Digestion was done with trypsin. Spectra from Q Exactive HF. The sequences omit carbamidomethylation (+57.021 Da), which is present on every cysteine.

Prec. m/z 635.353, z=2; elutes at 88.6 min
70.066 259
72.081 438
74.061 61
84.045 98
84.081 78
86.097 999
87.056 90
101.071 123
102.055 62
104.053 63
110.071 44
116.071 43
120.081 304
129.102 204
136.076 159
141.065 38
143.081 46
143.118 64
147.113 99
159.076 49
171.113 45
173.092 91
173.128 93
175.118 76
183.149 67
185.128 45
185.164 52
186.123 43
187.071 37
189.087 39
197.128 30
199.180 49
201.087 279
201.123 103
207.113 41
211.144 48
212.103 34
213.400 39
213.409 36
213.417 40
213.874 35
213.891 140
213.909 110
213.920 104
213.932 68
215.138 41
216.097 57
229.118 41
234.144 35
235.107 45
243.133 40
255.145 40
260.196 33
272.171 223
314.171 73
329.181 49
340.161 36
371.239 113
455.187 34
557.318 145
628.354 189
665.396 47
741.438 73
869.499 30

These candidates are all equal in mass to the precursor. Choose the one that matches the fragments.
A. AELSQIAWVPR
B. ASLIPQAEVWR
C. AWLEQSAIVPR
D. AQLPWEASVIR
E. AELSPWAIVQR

A, namely AELSQIAWVPR.

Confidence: firm, 99%
Peak assignments: 70.066 P immonium, 72.081 V immonium, 84.045 E-H2O immonium, 86.097 L/I immonium, 101.071 Q immonium, 102.055 E immonium, 173.092 a2+, 173.128 internal-LS-CO, 175.118 y1+, 185.128 internal-IA, 197.128 internal-VP, 201.087 b2+, 201.123 internal-LS, 215.138 internal-EL-CO, 216.097 internal-SQ, 243.133 internal-EL, 255.145 y2-NH3+, 272.171 y2+, 314.171 b3+, 329.181 internal-LSQ, 371.239 y3+, 557.318 y4+, 628.354 y5+, 741.438 y6+, 869.499 y7+